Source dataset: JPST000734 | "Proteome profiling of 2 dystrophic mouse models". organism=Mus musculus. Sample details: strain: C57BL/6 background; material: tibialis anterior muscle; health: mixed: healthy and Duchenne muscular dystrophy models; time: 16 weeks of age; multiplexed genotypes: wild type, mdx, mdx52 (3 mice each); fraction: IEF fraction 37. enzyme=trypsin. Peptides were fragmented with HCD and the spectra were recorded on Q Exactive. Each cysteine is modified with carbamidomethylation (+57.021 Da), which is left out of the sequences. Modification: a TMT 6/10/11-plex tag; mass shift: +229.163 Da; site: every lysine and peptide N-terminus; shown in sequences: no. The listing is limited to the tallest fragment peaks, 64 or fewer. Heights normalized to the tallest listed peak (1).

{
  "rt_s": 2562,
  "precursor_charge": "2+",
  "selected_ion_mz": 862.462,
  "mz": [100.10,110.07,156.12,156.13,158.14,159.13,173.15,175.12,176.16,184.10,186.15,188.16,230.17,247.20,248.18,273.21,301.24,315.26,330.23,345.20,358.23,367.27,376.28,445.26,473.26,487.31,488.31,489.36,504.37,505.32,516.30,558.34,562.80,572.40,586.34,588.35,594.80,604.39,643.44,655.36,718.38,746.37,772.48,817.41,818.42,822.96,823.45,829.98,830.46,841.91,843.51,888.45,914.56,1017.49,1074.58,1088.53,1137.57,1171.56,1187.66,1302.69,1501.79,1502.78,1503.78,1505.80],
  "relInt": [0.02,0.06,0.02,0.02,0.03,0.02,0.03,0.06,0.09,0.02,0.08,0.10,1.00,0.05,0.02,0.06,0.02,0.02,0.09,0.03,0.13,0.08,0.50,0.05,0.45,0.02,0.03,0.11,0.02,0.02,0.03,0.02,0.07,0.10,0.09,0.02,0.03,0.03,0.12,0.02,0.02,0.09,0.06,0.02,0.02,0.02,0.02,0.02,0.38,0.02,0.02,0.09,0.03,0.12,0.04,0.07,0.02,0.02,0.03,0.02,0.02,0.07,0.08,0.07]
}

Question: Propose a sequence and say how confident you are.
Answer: QDLCAAEAM[Oxidation]IK
Assignment confidence: high, 99%

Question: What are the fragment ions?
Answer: whole tag (230.17), a1 (330.23), b1 (358.23), y1 (376.28), a2 (445.26), b2 (473.26), y2 (489.36), a3 (558.34), y3-CH4SO (572.40), b3 (586.34), y4-CH4SO (643.44), a4 (718.38), b4 (746.37), y5-CH4SO (772.48), b5 (817.41), precursor-CH4SO++ (830.46), y6-CH4SO (843.51), b6 (888.45), y7-CH4SO (914.56), b7 (1017.49), y8-CH4SO (1074.58), b8 (1088.53), b9-CH4SO (1171.56), y9-CH4SO (1187.66), y10-CH4SO (1302.69)